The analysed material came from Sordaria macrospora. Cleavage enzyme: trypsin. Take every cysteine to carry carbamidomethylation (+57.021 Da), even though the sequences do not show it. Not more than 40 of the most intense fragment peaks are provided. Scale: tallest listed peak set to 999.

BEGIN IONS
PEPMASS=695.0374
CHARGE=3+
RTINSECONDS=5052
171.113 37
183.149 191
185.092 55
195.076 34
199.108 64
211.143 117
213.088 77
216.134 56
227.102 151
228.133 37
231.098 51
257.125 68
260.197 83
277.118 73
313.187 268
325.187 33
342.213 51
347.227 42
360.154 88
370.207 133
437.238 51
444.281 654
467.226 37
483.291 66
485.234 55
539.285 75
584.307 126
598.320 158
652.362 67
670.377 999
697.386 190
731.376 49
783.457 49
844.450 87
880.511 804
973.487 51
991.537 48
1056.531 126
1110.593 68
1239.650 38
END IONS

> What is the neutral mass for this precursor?
2082.090 Da, where the mass equals 3 times (m/z − 1.00728).

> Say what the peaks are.
y2 at 260.20 | y3 at 347.23 | y4 at 444.28 | y6 at 670.38 | y7 at 783.46 | y8 at 880.51 | y10 at 1110.59 | y11 at 1239.65 | b2 at 171.11 | b3 at 228.13 | b5 at 370.21 | b6 at 483.29 | b7 at 598.32 | b8 at 697.39 | b9 at 844.45 | b10 at 973.49 | y6-18 at 652.36 | y9-18 at 991.54 | b11-18 at 1056.53 | a5 at 342.21 | int. PL-28 at 183.15 | int. PS at 185.09 | int. EP-28 at 199.11 | int. PL at 211.14 | int. ET-18 at 213.09 | int. SK at 216.13 | int. EP at 227.10 | int. ET at 231.10 | int. GGAA at 257.13 | int. FE at 277.12 | int. PSK at 313.19 | int. EPLP at 437.24 | int. PEPSK at 539.29

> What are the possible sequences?
IGGAALDVFETEPLPEPSKL
Confidence: high, 99%

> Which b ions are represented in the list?
b2, b3, b5, b6, b7, b8, b9 and b10.